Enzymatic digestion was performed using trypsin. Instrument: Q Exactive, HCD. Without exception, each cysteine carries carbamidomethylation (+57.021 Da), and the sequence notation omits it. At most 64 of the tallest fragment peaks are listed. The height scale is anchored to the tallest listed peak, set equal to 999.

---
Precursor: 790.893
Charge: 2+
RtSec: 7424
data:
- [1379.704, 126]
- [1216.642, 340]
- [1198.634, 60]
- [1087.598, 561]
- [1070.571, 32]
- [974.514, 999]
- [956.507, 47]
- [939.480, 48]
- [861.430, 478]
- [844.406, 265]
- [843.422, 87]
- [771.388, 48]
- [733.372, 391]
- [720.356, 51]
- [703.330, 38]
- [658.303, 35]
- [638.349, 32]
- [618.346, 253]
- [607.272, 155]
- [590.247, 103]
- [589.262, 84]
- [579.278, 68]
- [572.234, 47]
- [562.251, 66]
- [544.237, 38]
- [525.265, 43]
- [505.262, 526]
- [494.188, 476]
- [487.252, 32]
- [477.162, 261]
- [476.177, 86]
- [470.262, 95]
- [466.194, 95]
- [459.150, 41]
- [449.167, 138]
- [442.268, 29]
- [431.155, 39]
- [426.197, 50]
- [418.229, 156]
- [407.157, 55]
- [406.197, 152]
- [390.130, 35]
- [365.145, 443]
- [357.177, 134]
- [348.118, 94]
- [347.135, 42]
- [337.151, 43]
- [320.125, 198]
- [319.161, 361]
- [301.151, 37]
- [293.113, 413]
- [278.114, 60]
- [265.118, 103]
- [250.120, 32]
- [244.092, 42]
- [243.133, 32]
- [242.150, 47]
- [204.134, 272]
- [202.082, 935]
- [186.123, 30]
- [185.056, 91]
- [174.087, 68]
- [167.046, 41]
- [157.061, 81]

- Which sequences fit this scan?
  * SNYEILQDISVDGK 99%

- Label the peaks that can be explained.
  174.087 a2 | 185.056 b2-NH3 | 186.123 y2-H2O | 202.082 b2 | 204.134 y2 | 242.150 int LQ | 243.133 int EI | 244.092 int QD | 250.120 int NY-CO | 265.118 int YE-CO | 278.114 int NY | 293.113 int YE | 301.151 y3-H2O | 319.161 y3 | 337.151 a3 | 347.135 b3-H2O | 348.118 b3-NH3 | 357.177 int LQD | 365.145 b3 | 406.197 int YEI | 407.157 int NYE | 418.229 y4 | 466.194 a4 | 470.262 int ILQD | 476.177 b4-H2O | 477.162 b4-NH3 | 487.252 y5-H2O | 494.188 b4 | 505.262 y5 | 579.278 a5 | 589.262 b5-H2O | 590.247 b5-NH3 | 607.272 b5 | 618.346 y6 | 703.330 b6-NH3 | 720.356 b6 | 733.372 y7 | 843.422 y8-H2O | 844.406 y8-NH3 | 861.430 y8 | 956.507 y9-H2O | 974.514 y9 | 1070.571 y10-NH3 | 1087.598 y10 | 1198.634 y11-H2O | 1216.642 y11 | 1379.704 y12

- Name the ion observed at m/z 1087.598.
  m/z 1087.598: y10, the last 10 residues (ILQDISVDGK), charge 1+.